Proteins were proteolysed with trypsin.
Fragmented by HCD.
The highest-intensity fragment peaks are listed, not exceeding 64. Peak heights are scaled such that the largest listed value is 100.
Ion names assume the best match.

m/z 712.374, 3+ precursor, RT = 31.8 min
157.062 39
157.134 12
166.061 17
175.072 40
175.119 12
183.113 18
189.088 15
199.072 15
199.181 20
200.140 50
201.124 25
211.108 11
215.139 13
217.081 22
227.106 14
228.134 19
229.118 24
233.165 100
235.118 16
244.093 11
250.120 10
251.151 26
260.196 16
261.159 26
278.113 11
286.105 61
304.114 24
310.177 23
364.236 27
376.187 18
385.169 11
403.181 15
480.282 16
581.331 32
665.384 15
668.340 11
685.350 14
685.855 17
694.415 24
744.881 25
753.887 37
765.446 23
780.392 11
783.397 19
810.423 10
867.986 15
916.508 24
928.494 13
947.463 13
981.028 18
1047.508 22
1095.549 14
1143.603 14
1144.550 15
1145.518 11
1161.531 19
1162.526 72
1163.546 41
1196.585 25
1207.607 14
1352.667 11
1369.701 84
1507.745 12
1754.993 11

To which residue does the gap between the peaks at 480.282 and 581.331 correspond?
Spacing 101.049 -> threonine (T), residue mass 101.048.

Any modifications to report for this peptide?
No, nothing to report.

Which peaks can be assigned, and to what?
m/z 310.18: y2
m/z 480.28: y4
m/z 581.33: y5
m/z 694.42: y6
m/z 765.45: y7
m/z 1143.60: y10
m/z 1369.70: y12
m/z 685.35: y12++
m/z 753.89: y13++
m/z 810.42: y14++
m/z 916.51: y16++
m/z 981.03: y17++
m/z 175.07: b2
m/z 304.11: b3
m/z 403.18: b4
m/z 1207.61: b11
m/z 744.88: y13-H2O++
m/z 157.06: b2-H2O
m/z 286.11: b3-H2O
m/z 385.17: b4-H2O
m/z 1352.67: b12-H2O
m/z 364.24: IIH internal
m/z 685.86: y12++ isotope

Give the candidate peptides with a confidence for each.
1) SSEVIIHPETNYALTGLYK (99%)